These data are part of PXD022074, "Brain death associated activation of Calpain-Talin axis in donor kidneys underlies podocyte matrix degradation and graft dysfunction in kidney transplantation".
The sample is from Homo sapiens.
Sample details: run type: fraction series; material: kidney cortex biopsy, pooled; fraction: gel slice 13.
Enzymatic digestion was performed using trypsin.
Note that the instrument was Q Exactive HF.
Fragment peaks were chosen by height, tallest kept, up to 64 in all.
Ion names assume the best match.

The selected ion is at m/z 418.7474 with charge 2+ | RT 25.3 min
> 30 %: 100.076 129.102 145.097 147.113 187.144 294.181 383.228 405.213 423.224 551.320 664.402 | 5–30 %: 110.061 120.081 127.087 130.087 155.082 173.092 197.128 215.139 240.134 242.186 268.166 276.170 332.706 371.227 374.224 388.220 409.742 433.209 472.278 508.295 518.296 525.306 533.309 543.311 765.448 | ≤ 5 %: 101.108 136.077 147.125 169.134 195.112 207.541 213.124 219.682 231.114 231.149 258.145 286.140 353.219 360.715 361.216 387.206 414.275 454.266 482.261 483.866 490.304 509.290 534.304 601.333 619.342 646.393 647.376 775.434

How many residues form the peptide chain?
The peptide is 7 residues long.

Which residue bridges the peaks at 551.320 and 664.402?
The spacing comes out at 113.082. That corresponds to leucine or isoleucine (L/I), residue mass 113.084.

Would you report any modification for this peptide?
No, there is none to report.

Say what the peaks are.
147.113 y1
294.181 y2
423.224 y3
551.320 y4
664.402 y5
332.706 y5++
765.448 y6
383.228 y6++
173.092 b2
414.275 b4
543.311 b5
129.102 y1-H2O
130.087 y1-NH3
276.170 y2-H2O
405.213 y3-H2O
533.309 y4-H2O
646.393 y5-H2O
647.376 y5-NH3
374.224 y6-H2O++
155.082 b2-H2O
268.166 b3-H2O
525.306 b5-H2O
145.097 a2
409.742 precursor-H2O++
187.144 int TL-CO
197.128 int TL-H2O
215.139 int TL
240.134 int KE-H2O
242.186 int LK
258.145 int KE
353.219 int LKE-H2O
371.227 int LKE
472.278 int TLKE
518.296 int LKEF
101.108 immonium K
120.081 immonium F

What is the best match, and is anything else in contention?
ATLKEFK (high)

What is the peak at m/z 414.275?
Identity of m/z 414.275: b4 - the first 4 residues (ATLK), charge 1+.

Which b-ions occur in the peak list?
b2, b4 and b5.

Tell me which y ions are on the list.
y1, y2, y3, y4, y5 and y6.